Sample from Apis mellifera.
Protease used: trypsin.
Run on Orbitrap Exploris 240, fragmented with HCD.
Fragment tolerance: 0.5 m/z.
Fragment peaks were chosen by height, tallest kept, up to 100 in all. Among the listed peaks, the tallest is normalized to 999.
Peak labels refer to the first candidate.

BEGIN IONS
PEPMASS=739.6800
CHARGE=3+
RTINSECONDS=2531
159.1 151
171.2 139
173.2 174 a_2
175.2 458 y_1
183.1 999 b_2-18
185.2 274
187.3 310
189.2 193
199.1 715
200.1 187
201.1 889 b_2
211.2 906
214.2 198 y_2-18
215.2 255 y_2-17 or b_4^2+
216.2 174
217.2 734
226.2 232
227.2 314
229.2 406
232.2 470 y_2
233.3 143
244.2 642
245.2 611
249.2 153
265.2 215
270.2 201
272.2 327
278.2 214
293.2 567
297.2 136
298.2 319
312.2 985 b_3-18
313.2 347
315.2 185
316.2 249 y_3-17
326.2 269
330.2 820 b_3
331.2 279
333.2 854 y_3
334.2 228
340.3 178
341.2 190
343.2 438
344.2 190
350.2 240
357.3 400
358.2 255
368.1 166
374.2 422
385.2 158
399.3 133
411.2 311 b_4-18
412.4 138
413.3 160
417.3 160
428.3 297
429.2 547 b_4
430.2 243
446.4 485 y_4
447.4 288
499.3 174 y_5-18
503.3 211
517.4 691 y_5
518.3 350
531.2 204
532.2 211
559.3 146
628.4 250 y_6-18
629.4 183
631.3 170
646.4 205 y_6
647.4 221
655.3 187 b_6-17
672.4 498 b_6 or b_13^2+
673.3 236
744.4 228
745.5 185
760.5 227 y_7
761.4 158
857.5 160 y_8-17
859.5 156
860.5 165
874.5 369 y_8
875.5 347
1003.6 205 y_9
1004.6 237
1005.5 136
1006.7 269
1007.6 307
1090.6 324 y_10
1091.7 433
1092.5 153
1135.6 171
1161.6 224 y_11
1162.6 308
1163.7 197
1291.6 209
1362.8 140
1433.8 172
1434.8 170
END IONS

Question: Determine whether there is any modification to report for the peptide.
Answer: Yes, it has acetylation on the N-terminus.

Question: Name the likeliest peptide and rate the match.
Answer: (+42.01)-ASEVNEIAAEASENNEAITGR - confident, 99%

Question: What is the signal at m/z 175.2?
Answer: The signal at m/z 175.2 corresponds to y_1, namely the last residue (R), charge 1+.

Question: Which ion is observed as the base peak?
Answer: The peak at m/z 183.1 is b_2-18: the first 2 residues (AS), charge 1+ after loss of water.

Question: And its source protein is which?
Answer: Minor histocompatibility antigen H13 (409870, A0A7M7H0N1), residues 2 to 22.

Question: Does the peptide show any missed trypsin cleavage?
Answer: None were missed.